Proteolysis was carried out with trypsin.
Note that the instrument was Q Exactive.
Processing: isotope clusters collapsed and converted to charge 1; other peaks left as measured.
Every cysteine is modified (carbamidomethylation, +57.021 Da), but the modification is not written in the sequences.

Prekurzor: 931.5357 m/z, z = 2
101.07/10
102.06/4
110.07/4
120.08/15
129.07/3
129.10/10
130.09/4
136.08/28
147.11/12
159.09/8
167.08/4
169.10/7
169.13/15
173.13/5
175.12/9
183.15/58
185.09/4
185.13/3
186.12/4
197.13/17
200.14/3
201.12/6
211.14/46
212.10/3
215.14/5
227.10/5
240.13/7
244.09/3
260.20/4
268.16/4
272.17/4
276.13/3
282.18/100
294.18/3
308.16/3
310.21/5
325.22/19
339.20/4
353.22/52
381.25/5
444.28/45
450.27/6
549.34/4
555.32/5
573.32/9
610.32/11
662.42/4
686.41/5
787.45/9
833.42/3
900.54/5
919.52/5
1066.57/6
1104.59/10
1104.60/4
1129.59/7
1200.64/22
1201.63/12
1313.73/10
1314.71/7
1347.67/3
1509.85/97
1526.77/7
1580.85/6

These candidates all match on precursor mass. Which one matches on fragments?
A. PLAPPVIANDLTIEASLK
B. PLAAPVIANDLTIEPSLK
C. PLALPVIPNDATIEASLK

B.

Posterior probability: 99%
Peak labels: 282.18 b3, 1509.85 y14, 183.15 a2, 353.22 b4, 211.14 b2, 444.28 y4, 1200.64 y11, 325.22 a4, 197.13 PV internal, 169.13 PV-CO internal, 147.11 y1, 610.32 PVIAND internal, 129.10 y1-H2O, 1313.73 y12, 787.45 y7, 573.32 y5, 240.13 AAP internal, 169.10 AP internal, 201.12 SL internal, 450.27 b5, 381.25 APVI internal, 555.32 y5-H2O, 900.54 y8, 686.41 y6, 310.21 PVI internal, 215.14 LT internal, 173.13 SL-CO internal, 227.10 EP internal, 260.20 y2, 185.09 PS internal, 130.09 y1-NH3, 268.16 APV internal, 167.08 PS-H2O internal, 102.06 imm E, 549.34 b6, 662.42 b7, 339.20 AAPV internal, 185.13 LA internal